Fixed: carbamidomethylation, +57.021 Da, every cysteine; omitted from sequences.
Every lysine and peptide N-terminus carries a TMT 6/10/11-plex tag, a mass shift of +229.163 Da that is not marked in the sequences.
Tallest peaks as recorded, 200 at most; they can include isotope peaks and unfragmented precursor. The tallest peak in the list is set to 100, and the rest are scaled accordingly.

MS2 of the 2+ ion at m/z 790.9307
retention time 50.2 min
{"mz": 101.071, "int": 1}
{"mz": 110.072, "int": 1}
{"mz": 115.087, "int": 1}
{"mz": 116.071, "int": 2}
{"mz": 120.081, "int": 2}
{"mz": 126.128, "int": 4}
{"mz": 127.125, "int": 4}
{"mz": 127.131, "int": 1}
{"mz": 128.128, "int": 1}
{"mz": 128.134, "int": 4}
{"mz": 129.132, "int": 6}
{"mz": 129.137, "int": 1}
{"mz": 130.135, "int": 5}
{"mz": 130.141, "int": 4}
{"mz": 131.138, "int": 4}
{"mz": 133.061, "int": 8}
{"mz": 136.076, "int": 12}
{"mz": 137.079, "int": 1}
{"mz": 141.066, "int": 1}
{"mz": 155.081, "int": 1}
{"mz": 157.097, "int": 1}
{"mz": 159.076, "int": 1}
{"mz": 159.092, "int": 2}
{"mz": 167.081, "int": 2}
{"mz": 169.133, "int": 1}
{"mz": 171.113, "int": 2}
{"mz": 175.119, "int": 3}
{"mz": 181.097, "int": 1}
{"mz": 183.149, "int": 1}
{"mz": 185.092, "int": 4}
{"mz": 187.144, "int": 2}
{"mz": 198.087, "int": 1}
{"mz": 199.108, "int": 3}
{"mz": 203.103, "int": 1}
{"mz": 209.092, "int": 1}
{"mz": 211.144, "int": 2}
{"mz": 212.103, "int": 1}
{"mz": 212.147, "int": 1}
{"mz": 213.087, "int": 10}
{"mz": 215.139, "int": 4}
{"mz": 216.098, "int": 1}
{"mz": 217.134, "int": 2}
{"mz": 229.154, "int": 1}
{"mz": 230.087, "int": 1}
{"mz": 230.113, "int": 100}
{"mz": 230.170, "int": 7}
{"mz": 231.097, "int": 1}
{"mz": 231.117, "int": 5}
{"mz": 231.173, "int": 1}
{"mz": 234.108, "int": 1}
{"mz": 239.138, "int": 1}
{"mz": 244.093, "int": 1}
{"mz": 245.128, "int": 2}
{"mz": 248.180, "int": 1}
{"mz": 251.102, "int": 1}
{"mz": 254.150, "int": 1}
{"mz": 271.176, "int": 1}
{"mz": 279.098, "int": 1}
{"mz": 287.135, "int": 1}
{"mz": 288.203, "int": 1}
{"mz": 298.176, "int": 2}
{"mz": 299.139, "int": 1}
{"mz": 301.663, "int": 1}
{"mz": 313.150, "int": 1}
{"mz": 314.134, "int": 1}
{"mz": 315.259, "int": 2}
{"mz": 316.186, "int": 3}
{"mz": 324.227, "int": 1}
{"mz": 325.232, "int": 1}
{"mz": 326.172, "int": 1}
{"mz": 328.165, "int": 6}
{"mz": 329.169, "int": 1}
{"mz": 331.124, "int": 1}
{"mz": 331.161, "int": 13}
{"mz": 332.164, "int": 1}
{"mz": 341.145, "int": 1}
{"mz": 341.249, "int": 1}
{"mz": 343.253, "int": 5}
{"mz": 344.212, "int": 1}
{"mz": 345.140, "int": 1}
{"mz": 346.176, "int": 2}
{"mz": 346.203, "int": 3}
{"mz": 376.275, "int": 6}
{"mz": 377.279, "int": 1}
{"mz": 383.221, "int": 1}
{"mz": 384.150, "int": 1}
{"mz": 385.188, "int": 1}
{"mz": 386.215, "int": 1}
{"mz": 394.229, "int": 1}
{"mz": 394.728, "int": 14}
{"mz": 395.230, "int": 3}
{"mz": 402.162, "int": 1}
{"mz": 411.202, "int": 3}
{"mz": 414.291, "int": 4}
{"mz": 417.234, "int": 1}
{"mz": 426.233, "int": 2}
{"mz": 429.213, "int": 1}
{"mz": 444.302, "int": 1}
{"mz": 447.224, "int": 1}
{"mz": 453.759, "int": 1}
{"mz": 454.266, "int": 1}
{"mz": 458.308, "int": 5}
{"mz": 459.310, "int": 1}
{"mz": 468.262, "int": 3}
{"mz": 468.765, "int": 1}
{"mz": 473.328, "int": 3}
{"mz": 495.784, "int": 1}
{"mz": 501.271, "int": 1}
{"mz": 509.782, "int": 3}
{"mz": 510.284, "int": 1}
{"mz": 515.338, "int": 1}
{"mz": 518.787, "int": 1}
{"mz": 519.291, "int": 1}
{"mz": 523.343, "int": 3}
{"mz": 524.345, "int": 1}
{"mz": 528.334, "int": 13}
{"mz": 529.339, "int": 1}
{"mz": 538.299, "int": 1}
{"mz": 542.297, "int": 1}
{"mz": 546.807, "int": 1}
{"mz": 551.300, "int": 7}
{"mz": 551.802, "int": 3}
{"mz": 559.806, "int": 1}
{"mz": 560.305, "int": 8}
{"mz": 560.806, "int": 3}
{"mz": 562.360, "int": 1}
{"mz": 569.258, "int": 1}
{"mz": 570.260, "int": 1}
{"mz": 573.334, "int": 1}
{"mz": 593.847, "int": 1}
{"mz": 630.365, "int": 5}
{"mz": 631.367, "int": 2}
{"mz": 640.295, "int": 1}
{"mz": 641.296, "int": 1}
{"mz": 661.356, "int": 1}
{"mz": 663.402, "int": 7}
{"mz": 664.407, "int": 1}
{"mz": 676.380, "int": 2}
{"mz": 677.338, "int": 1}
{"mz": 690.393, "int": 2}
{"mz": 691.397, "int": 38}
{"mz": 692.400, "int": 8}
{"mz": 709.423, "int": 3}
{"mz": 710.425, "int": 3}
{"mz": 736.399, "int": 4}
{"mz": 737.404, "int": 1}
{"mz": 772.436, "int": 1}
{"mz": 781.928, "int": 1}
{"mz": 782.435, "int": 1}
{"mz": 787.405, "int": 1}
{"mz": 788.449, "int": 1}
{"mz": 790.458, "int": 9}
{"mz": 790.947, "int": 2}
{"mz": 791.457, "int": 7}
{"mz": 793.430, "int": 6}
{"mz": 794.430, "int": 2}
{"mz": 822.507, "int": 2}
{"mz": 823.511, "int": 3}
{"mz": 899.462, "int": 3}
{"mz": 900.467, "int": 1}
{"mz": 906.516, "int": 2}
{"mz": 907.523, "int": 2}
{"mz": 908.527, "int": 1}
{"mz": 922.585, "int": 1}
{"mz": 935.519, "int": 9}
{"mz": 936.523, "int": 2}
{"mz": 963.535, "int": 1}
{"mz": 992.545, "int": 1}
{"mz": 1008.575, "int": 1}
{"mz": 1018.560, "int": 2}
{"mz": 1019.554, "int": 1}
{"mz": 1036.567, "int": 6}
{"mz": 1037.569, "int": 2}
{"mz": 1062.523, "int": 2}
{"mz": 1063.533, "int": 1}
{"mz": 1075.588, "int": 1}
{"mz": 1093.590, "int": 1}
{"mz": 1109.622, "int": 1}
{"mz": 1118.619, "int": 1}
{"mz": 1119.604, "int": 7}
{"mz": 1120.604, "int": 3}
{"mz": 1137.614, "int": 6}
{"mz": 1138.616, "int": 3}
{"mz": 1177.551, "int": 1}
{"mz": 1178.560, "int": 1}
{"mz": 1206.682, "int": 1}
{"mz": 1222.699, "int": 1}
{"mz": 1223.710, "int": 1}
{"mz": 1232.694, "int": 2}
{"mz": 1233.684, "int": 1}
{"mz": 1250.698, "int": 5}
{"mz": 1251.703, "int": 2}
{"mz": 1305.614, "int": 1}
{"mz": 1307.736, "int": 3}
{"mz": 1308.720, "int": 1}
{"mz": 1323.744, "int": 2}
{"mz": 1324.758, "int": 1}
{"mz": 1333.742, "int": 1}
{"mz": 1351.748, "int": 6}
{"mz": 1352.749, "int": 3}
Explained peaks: F immonium at 120.081; tag reporter at 126.128; tag reporter at 127.125; tag reporter at 127.131; tag reporter at 128.128; tag reporter at 128.134; tag reporter at 129.132; tag reporter at 129.137; tag reporter at 130.135; tag reporter at 130.141; tag reporter at 131.138; y1 at 133.061; Y immonium at 136.076; Y immonium isotope at 137.079; internal TP-CO at 171.113; internal TP-H2O at 181.097; internal TT-H2O at 185.092; internal TL-CO at 187.144; internal TP at 199.108; internal TT at 203.103; y2-H2O at 212.103; y2-NH3 at 213.087; internal TL at 215.139; internal PF-CO at 217.134; y2 at 230.113; whole tag at 230.170; y2 isotope at 231.117; whole tag isotope at 231.173; internal PF at 245.128; internal TTL-H2O at 298.176; y3-H2O at 313.150; y3-NH3 at 314.134; a1 at 315.259; internal TTL at 316.186; internal PFT-H2O at 328.165; internal PFT-H2O isotope at 329.169; y3 at 331.161; y3 isotope at 332.164; b1 at 343.253; internal PFT at 346.176; b2 at 414.291; internal TTLT at 417.234; y4-H2O at 426.233; internal PFTT at 447.224; b3 at 528.334; b3 isotope at 529.339; internal PFTTL at 560.305; internal PFTTLT at 661.356; a4 at 663.402; a4 isotope at 664.407; b4 at 691.397; b4 isotope at 692.400; prec-H2O²⁺ at 781.928; prec-H2O²⁺ isotope at 782.435; b5 at 788.449; a6 at 907.523; a6 isotope at 908.527; b6 at 935.519; b6 isotope at 936.523; a7 at 1008.575; b7-H2O at 1018.560; b7 at 1036.567; b7 isotope at 1037.569; a8 at 1109.622; b8-H2O at 1119.604; b8-H2O isotope at 1120.604; b8 at 1137.614; b8 isotope at 1138.616; a9 at 1222.699; a9 isotope at 1223.710; b9-H2O at 1232.694; b9 at 1250.698; b9 isotope at 1251.703; a10 at 1323.744; a10 isotope at 1324.758; b10-H2O at 1333.742; b10 at 1351.748; b10 isotope at 1352.749
Candidate: IANYPFTTLTPN [99%]
Calculated mass: 1579.8449 Da
Mass error: +1.2 ppm
Matched intensity: 66%
Bonds covered: 11 of 11
Precursor neutral mass: 1579.847 Da
Stretches of unproven order: none

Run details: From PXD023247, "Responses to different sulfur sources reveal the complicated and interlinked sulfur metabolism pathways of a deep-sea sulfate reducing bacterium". Derived from Oceanidesulfovibrio marinus. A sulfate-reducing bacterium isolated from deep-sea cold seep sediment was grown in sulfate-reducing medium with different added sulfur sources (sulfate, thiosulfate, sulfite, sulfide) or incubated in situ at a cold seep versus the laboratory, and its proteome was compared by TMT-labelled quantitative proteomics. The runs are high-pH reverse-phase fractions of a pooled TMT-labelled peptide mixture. Cleaved with trypsin. Data were collected with HCD fragmentation on Q Exactive Plus.